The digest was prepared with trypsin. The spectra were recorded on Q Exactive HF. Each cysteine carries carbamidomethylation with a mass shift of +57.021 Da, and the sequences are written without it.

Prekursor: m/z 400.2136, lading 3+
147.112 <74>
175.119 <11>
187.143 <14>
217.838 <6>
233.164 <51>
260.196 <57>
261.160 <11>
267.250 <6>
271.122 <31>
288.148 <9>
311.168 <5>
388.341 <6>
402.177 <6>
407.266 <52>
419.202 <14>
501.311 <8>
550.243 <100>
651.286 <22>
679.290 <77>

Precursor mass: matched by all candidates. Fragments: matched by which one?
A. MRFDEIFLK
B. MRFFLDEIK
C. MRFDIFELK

Candidate A.

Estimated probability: 99%
Assignments:
m/z 550.243: b4+
m/z 679.290: b5+
m/z 147.112: y1+
m/z 260.196: y2+
m/z 407.266: y3+
m/z 233.164: IF-CO internal
m/z 271.122: b2-NH3+
m/z 651.286: a5+
m/z 419.202: RFD internal
m/z 261.160: IF internal
m/z 288.148: b2+